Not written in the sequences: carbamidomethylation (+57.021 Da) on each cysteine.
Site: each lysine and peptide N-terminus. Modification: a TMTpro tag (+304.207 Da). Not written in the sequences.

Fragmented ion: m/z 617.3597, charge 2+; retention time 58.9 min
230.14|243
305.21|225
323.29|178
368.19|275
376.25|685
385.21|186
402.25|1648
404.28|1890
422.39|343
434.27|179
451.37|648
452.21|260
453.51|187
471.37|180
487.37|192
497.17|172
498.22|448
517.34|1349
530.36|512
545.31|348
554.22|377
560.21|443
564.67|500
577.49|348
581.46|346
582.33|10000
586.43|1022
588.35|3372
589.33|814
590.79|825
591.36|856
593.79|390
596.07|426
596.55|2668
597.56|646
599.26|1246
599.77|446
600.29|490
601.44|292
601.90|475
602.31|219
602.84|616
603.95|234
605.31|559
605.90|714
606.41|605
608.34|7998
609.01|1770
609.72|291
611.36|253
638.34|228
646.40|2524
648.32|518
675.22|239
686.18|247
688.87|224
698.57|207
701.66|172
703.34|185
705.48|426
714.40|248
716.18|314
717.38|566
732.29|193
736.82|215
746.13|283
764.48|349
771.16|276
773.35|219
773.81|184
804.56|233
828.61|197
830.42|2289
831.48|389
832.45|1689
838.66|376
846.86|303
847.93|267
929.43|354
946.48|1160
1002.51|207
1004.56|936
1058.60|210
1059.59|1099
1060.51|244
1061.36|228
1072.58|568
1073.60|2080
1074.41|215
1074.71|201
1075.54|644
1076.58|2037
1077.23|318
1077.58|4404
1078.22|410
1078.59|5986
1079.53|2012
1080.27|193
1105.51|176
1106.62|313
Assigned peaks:
402.25: y3 +NLR
588.35: y5 +GE
717.38: y6 +E
830.42: y7 +L
404.28: b1 +V
517.34: b2 +L
646.40: b3 +E
832.45: b5 +GE
946.48: b6 +N
1059.59: b7 +L
929.43: b6-NH3
376.25: a1
608.34: p-H2O++
589.33: y5 isotope
831.48: y7 isotope
1060.51: b7 isotope
Proposed peptide: VLEGENLR (99%)
Modified residues: only the fixed ones
Chemical formula: C47[13C]7H93N13[15N]2O17
Share of listed intensity explained: 32%
Bonds covered: 6 of 7
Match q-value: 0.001
Taxon: Streptomyces formicae
Precursor neutral mass: 1232.705 Da

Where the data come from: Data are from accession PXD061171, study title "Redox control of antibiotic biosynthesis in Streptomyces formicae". The analysed material came from Streptomyces formicae. Experimental condition: material: whole-cell biomass; medium: SFM agar; time: 5 days growth. The proteins were cleaved with trypsin. Mass spectrometer Orbitrap Eclipse, fragmentation CID. The fragment scans are low resolution (about ±0.5 m/z).